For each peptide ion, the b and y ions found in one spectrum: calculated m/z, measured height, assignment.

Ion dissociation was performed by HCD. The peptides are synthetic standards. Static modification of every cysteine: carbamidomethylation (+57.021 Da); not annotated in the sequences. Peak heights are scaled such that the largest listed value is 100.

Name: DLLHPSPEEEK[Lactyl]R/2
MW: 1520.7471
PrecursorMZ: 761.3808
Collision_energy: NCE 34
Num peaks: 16
175.12 33 y1
229.12 11 b2
375.24 5 y2
430.21 4 y6 2+
479.26 16 b4
504.28 9 y3
522.25 4 y8 2+
576.31 4 b5
590.78 9 y9 2+
633.32 3 y4
663.35 2 b6
703.87 2 y11 2+
859.42 10 y6
946.45 9 y7
1043.50 100 y8
1180.56 7 y9

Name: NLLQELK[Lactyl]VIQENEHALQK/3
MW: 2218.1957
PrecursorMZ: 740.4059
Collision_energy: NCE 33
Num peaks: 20
138.09 6 y2 2+
147.11 33 y1
228.13 87 b2
275.17 14 y2
341.22 64 b3
388.26 17 y3
459.29 19 y4
596.35 25 y5
605.31 10 y10 2+
725.39 14 y6
754.91 20 y12 2+
811.45 16 y13 2+
839.44 22 y7
875.97 10 y14 2+
968.48 42 y8
996.54 9 y16 2+
1096.54 60 y9
1209.62 100 y10
1308.69 58 y11
1508.81 18 y12

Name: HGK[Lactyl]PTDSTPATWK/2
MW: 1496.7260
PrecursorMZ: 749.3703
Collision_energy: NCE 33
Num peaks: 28
147.11 20 y1
195.09 54 b2
333.19 36 y2
354.67 1 b6 2+
395.20 85 b3
434.24 18 y3
448.71 1 b8 2+
497.24 2 b9 2+
505.28 3 y4
532.75 1 b10 2+
552.27 11 y10 2+
583.28 3 b11 2+
593.30 2 b5
602.33 57 y5
652.33 9 y11 2+
703.38 6 y6
708.33 17 b6
790.41 17 y7
795.36 4 b7
896.41 30 b8
905.44 7 y8
1006.48 8 y9
1064.50 16 b10
1103.54 100 y10
1165.55 20 b11
1303.65 15 y11
1351.63 5 b12
1360.67 23 y12

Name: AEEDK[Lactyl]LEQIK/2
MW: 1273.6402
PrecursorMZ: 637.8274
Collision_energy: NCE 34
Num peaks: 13
147.11 66 y1
201.09 100 b2
260.20 28 y2
330.13 8 b3
388.26 29 y3
415.75 10 y6 2+
445.16 5 b4
517.30 69 y4
630.38 67 y5
645.27 7 b5
830.50 37 y6
945.53 64 y7
1074.57 74 y8

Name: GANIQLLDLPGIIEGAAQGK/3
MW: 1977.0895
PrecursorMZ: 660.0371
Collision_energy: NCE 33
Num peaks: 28
129.07 8 b2
147.11 6 y1
204.13 19 y2
243.11 37 b3
332.19 19 y3
356.19 25 b4
387.21 4 y8 2+
403.23 22 y4
474.27 11 y5
484.25 6 b5
520.79 36 y11 2+
531.29 84 y6
577.33 4 y12 2+
597.34 14 b6
660.33 100 y7
710.42 9 b7
773.42 68 y8
825.45 13 b8
886.50 9 y9
925.52 2 y18 2+
938.53 17 b9
943.52 25 y10
1040.57 49 y11
1092.60 13 b11
1153.66 3 y12
1205.69 6 b12
1268.68 4 y13
1381.77 2 y14

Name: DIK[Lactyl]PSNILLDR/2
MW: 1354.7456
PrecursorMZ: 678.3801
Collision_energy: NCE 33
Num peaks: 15
175.12 10 y1
229.12 4 b2
290.15 2 y2
403.23 2 y3
429.23 10 b3
464.27 4 y8 2+
516.31 4 y4
564.32 11 y9 2+
629.40 2 y5
743.44 2 y6
830.47 6 y7
840.45 1 b7
927.53 100 y8
953.53 1 b8
1127.64 8 y9

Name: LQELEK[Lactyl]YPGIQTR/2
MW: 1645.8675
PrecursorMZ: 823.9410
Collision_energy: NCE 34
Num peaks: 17
175.12 38 y1
242.15 40 b2
276.17 4 y2
336.20 3 y6 2+
371.19 31 b3
404.23 8 y3
484.28 4 b4
517.31 1 y4
574.33 6 y5
613.32 3 b5
671.38 100 y6
813.44 2 b6
834.45 44 y7
1034.56 26 y8
1163.61 41 y9
1276.69 24 y10
1405.73 32 y11